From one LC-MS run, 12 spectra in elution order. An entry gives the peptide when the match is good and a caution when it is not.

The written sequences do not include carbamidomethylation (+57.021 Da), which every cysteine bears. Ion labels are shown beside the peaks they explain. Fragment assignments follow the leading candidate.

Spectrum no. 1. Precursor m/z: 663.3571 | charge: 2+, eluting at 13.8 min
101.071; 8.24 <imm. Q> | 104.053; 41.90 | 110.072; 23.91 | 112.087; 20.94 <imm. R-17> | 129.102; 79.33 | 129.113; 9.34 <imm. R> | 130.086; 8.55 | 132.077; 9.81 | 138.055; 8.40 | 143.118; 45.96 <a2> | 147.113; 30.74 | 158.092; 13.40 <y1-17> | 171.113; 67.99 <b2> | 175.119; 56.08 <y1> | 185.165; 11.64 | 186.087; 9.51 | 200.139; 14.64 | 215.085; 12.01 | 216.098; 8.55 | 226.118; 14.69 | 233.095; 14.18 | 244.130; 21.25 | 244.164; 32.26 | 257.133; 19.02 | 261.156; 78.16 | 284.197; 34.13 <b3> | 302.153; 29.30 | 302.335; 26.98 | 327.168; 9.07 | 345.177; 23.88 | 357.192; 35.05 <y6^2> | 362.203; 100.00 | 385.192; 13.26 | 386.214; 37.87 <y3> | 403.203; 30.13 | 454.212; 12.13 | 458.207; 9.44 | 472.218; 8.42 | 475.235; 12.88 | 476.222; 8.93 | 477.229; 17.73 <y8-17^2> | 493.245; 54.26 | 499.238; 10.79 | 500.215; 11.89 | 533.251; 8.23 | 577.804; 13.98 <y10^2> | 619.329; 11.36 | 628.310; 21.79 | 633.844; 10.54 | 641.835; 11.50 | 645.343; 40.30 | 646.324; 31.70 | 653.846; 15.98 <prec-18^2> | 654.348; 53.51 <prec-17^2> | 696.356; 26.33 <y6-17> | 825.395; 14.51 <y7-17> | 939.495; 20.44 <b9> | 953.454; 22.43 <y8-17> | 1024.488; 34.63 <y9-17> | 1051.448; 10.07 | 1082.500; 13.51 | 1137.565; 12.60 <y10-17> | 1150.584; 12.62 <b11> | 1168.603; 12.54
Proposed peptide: AVIAQEGNRPNR at M+1
Probability correct: 0.75
Neutral mass: 1324.700 Da (M+1 peak)

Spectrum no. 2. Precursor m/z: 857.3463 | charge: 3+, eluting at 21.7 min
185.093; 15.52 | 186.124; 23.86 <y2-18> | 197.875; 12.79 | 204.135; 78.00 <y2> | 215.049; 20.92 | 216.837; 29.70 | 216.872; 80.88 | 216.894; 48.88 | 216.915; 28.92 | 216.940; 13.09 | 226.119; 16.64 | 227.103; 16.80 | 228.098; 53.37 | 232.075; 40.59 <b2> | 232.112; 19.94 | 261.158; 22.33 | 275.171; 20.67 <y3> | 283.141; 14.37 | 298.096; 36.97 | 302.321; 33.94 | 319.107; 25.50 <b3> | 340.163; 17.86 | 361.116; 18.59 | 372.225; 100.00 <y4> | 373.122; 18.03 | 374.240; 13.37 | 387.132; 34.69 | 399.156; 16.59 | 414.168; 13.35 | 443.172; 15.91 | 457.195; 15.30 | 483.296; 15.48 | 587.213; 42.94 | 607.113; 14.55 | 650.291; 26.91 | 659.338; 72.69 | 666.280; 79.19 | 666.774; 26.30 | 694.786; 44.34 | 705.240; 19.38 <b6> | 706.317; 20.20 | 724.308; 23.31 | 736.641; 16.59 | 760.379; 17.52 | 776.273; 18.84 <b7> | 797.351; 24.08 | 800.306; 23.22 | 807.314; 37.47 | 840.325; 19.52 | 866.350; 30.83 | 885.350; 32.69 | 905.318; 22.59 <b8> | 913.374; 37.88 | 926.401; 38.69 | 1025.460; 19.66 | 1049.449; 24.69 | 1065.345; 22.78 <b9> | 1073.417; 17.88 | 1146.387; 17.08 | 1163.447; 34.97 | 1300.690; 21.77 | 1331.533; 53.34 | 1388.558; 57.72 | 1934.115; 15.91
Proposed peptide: ACSPECAECVGPASNQCSACPAGK at M+2
Probability correct: 0.75
Runners-up: ACSPECAECVGPASNQ[Deamidated]CSACPAGK at M+1 - 0.05; ACSPECAECVGPASN[Deamidated]QCSACPAGK at M+1 - 0.05
Neutral mass: 2569.017 Da (M+2 peak)

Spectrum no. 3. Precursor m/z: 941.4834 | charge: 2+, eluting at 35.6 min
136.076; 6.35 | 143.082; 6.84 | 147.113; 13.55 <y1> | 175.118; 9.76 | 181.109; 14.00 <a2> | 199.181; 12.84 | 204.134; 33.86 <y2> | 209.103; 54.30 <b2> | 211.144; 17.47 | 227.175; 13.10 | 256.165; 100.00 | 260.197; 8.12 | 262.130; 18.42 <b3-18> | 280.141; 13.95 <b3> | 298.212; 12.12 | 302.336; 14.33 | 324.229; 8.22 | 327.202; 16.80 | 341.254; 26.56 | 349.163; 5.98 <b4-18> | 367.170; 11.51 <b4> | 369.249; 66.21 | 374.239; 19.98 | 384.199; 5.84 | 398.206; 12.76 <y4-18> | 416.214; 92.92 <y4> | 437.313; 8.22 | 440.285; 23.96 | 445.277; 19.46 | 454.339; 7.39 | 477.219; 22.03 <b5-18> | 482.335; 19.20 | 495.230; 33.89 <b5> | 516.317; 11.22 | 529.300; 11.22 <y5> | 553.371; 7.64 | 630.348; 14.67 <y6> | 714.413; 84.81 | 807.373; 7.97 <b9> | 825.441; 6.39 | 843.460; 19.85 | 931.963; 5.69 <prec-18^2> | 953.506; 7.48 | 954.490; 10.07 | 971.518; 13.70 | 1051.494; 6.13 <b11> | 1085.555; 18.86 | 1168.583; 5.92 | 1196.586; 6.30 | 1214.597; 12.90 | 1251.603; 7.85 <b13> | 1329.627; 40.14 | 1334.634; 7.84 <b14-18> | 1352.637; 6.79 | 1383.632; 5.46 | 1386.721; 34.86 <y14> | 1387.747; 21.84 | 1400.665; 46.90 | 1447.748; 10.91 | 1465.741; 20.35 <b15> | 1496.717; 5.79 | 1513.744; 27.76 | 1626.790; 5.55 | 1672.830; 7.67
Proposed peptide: HAASQPTGGPFTVTLPDGK at M+1
Probability correct: 0.99
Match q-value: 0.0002
Neutral mass: 1880.952 Da (M+1 peak)

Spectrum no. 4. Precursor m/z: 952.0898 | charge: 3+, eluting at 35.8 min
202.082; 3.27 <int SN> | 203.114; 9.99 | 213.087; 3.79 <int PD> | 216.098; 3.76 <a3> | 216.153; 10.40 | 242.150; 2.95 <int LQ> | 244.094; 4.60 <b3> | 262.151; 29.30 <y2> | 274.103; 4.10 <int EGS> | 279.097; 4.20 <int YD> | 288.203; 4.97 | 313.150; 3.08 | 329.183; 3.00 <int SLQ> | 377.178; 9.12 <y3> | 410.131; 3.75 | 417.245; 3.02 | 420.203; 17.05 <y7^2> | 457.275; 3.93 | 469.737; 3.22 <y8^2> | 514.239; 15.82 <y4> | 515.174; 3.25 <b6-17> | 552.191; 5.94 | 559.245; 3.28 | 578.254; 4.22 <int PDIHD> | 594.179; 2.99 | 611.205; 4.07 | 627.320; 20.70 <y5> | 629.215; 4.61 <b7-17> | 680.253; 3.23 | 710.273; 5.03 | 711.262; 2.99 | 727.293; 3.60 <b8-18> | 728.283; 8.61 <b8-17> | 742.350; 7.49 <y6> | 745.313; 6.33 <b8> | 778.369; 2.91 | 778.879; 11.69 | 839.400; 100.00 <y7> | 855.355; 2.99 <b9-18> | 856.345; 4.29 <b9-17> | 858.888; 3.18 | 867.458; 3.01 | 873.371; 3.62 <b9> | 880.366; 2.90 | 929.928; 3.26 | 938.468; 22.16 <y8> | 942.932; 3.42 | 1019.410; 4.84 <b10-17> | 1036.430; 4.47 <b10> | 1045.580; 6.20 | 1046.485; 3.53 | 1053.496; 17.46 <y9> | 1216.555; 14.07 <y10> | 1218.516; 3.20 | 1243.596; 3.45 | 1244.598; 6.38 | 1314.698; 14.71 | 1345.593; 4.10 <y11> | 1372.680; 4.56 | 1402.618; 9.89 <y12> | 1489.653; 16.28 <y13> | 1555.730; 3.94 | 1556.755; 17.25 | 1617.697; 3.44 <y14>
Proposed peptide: GEGSNSNVQYSLQSGEYDVPDIHDSR at M+1
Probability correct: 0.98
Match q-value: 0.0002
Neutral mass: 2853.248 Da (M+1 peak)

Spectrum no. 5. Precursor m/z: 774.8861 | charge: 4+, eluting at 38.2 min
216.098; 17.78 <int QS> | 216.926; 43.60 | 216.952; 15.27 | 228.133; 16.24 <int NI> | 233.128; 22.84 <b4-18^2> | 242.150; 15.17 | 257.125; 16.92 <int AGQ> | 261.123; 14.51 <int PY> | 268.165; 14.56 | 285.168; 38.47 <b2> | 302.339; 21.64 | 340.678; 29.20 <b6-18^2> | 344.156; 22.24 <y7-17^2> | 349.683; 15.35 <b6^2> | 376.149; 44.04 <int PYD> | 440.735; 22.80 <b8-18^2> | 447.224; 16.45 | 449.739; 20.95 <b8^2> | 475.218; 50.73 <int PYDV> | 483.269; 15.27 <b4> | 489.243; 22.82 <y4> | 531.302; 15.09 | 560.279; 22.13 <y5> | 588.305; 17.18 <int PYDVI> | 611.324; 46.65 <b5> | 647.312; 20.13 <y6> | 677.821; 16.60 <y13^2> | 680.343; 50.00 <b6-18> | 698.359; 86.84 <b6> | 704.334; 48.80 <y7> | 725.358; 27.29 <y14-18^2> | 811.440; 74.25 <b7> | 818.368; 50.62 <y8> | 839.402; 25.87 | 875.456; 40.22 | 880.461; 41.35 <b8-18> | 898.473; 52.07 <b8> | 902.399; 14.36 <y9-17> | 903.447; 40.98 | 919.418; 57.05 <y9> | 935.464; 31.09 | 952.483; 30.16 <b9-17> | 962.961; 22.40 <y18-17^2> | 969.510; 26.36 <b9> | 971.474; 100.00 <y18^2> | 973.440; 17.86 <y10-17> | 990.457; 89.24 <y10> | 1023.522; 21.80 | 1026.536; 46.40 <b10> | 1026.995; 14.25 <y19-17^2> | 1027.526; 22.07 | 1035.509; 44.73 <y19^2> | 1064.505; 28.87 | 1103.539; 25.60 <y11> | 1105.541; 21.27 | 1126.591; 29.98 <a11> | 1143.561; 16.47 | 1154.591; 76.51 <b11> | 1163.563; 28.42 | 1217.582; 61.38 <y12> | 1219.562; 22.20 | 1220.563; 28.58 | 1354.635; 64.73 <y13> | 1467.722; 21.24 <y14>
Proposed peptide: RQPTQSLSAGQPYDVIHNIATNGSANAER at M+1
Probability correct: 0.99
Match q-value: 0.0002
Neutral mass: 3095.515 Da (M+1 peak)

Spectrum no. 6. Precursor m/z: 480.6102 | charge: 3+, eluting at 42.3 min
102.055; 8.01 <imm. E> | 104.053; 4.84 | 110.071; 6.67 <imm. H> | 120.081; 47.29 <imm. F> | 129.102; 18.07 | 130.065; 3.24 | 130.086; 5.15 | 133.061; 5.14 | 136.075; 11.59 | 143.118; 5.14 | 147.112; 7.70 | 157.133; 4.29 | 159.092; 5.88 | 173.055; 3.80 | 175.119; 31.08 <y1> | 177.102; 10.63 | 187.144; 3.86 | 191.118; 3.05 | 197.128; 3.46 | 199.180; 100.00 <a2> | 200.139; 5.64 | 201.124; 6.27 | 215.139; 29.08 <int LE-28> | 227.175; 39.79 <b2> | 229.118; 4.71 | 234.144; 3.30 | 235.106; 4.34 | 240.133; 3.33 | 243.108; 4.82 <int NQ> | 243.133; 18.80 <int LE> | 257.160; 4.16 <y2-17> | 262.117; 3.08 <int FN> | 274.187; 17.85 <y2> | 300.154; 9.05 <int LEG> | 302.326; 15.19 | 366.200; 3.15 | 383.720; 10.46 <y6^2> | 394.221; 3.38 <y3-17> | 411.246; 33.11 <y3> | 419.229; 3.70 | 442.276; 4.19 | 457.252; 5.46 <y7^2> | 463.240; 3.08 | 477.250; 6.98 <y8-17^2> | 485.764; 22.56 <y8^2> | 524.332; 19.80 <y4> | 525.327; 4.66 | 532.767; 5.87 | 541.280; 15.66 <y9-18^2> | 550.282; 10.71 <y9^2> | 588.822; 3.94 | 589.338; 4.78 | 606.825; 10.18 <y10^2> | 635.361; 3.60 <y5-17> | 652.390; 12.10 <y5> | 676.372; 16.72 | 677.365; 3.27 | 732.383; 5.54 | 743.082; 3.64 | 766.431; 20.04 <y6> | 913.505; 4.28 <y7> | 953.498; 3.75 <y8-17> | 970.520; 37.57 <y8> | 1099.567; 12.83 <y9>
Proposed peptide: LLLEGFNQLHVR at M+1
Probability correct: 0.99
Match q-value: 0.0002
Taxon: Giardia duodenalis
Neutral mass: 1438.809 Da (M+1 peak)

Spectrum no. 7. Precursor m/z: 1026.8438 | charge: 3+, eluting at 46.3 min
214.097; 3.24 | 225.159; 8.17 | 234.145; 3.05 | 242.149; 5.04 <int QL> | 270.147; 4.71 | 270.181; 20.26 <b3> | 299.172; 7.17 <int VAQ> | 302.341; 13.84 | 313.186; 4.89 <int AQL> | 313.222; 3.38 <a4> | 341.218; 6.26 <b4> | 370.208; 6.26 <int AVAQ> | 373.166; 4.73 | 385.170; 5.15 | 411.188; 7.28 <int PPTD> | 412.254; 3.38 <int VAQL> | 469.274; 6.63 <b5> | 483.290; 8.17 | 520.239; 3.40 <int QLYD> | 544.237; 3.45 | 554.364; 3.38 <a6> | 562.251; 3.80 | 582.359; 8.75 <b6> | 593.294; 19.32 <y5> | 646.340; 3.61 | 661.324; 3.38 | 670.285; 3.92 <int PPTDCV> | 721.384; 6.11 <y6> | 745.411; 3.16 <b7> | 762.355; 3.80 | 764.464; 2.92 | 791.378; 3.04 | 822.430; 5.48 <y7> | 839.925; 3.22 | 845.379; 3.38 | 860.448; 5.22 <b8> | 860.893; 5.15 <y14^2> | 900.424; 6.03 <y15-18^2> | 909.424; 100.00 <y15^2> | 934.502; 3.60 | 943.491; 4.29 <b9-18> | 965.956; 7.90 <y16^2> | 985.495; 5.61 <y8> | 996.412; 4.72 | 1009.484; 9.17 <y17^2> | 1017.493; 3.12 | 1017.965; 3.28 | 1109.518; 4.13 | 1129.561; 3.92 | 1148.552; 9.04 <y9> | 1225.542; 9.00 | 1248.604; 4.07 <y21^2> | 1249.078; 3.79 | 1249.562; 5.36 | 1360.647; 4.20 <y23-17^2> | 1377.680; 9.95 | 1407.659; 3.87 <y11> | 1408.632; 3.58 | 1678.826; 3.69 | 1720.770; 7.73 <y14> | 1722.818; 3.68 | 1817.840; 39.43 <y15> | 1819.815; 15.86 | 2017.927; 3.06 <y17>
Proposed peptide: VAVAQLYDTVSLPPTDCVYYTKPYGEK at M+1
Probability correct: 0.99
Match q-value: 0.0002
Neutral mass: 3077.510 Da (M+1 peak)

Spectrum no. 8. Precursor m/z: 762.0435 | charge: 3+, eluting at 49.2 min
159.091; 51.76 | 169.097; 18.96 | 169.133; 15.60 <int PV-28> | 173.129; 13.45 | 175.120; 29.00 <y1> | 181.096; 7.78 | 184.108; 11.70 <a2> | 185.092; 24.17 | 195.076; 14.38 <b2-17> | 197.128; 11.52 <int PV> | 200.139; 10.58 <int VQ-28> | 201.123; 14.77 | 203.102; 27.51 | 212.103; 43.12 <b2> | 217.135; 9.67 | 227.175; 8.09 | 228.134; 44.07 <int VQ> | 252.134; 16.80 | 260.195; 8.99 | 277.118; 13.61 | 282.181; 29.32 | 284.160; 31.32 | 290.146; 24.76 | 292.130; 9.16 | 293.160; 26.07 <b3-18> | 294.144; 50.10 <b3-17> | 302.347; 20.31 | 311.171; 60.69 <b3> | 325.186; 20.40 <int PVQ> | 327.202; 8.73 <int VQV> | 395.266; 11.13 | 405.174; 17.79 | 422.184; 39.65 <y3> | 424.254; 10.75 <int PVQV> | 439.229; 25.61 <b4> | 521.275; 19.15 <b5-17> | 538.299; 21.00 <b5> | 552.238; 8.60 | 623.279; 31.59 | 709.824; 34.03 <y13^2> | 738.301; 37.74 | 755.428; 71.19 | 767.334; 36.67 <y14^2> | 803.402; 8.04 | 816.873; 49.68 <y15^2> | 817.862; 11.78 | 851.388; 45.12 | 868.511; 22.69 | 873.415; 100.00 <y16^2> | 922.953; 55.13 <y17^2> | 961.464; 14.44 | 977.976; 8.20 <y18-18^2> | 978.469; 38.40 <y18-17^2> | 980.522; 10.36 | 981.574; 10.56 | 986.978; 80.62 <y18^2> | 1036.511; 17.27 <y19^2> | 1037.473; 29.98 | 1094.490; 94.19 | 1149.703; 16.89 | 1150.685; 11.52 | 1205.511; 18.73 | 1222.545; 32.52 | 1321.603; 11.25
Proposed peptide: NPVQVLVDAVANSGPREDSCR at M+1
Probability correct: 0.90
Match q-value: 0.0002
Neutral mass: 2283.109 Da (M+1 peak)

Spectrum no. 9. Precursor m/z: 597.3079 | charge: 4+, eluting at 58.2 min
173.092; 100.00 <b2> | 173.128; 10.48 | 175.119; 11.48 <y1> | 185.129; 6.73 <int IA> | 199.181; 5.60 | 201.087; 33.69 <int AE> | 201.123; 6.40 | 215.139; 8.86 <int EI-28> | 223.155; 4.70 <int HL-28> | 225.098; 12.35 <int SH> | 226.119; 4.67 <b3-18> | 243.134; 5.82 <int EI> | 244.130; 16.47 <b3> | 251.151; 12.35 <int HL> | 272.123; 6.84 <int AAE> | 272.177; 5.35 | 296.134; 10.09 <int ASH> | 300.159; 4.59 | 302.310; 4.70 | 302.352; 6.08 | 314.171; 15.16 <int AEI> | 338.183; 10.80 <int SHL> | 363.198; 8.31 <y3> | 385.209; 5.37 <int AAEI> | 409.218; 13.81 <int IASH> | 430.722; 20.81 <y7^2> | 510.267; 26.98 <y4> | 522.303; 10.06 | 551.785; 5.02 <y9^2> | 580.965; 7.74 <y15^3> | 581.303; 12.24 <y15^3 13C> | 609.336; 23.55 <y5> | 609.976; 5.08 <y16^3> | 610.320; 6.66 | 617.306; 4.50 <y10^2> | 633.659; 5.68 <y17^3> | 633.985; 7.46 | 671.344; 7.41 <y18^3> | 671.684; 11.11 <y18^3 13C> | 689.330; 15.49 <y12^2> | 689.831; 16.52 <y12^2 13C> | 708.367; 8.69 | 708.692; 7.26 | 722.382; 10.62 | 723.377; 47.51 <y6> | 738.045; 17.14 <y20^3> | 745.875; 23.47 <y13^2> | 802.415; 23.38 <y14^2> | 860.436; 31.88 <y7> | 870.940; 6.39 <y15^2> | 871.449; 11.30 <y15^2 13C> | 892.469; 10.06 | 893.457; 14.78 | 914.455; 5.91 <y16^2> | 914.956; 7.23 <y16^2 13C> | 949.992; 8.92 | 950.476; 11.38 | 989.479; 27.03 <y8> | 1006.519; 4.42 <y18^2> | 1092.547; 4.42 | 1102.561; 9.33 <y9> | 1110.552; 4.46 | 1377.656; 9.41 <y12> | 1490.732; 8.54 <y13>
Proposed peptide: TAAEIASHLLGSMIEHNVFSTR at M+2
Probability correct: 0.99
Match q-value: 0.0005
Neutral mass: 2385.202 Da (M+2 peak)

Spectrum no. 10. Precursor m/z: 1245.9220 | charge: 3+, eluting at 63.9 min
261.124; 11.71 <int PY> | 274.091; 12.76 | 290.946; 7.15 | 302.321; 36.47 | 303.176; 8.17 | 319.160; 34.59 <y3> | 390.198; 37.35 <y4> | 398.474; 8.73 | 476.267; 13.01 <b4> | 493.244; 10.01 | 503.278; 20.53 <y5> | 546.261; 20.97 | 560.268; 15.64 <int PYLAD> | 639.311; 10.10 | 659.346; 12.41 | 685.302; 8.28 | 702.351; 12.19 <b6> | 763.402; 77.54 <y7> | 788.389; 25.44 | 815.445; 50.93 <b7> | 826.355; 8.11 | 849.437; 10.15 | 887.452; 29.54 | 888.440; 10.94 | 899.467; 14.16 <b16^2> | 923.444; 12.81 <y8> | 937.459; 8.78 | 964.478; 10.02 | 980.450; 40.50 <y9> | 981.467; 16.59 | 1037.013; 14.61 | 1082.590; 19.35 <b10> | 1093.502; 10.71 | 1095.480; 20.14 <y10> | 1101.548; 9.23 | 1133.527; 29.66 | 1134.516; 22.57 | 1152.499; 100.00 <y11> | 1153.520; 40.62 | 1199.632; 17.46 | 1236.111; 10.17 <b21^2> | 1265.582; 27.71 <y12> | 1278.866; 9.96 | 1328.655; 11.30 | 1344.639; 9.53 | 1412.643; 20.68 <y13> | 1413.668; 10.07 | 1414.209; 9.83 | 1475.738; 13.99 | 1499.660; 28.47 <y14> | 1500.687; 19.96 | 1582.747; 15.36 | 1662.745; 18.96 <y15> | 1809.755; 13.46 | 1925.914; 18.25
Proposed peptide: GYVRPELPGLN[Deamidated]QEELTEFYSFLGDGCPYLADGK
Probability correct: 0.40
Runners-up: GYVRPELPGLNQEELTEFYSFLGDGCPYLADGK at M+1 - 0.35; GYVRPELPGLNQ[Deamidated]EELTEFYSFLGDGCPYLADGK - 0.10
Taxon: Giardia duodenalis
Neutral mass: 3734.744 Da

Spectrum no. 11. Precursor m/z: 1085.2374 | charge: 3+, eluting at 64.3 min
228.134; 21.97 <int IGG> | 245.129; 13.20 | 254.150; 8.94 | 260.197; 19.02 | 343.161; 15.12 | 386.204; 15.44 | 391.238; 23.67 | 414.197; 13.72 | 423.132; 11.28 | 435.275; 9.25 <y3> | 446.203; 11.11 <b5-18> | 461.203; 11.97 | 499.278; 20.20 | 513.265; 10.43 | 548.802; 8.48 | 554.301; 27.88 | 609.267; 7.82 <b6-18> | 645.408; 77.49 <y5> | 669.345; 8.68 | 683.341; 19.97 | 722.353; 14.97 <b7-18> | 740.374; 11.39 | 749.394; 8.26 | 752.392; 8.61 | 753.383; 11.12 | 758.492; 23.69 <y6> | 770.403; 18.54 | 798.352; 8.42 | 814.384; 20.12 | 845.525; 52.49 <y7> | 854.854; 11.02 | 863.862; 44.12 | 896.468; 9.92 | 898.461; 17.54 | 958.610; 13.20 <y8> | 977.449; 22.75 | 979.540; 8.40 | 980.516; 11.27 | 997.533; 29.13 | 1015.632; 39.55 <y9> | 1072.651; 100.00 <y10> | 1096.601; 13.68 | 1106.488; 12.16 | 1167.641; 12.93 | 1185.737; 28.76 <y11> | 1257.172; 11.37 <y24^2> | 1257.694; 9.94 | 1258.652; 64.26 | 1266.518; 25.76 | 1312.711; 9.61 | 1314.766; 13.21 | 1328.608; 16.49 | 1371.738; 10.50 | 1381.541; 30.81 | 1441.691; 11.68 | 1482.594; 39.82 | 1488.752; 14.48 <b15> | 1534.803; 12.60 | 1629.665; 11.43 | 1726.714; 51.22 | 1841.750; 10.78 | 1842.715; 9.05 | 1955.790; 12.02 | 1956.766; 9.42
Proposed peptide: GAATYYLPISHASGVFSSEEIGGLSIPIFLR at M+1
Probability correct: 0.90
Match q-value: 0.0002
Neutral mass: 3252.690 Da (M+1 peak)

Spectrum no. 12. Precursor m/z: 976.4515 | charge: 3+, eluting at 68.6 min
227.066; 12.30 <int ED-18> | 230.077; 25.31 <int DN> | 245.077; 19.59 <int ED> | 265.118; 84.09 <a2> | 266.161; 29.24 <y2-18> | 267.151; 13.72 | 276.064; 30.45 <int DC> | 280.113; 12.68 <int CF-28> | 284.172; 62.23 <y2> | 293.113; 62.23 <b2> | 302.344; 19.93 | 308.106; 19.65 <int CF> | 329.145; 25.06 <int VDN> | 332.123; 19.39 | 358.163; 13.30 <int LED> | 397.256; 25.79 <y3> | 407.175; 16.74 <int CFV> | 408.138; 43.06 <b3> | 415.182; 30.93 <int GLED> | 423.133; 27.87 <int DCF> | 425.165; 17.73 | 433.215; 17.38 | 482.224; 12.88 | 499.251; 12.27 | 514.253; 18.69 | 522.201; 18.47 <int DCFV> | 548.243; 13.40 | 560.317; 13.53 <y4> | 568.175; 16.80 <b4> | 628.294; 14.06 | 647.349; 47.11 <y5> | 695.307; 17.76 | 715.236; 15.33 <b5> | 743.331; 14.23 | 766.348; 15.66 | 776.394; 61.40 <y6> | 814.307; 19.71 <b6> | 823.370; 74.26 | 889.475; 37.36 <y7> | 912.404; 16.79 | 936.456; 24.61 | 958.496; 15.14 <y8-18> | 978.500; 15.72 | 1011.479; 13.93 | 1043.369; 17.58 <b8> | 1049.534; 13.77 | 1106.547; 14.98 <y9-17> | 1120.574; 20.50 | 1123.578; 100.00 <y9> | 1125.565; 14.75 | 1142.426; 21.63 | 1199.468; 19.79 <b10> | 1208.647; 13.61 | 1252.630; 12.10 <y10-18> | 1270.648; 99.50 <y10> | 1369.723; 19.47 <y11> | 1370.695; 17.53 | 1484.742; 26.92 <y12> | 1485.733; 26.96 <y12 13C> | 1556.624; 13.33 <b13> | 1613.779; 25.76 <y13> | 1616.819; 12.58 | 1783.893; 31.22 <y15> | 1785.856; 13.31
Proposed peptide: YEDCFVDNVGLEDVFFSIESYLHK at M+2
Probability correct: 0.98
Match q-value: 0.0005
Neutral mass: 2926.333 Da (M+2 peak)

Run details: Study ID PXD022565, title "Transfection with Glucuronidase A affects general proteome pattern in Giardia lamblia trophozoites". Taxonomy: Giardia duodenalis assemblage B. Trophozoite pellets lysed in 8 M urea, reduced, alkylated, acetone precipitated, trypsin digested; 500 ng injected in triplicate on EASY-nLC 1000 C18 60 min gradient, Q Exactive HF, top-15 data-dependent acquisition. The proteins had been digested by trypsin. Fragment spectra were generated by HCD and measured on Q Exactive HF.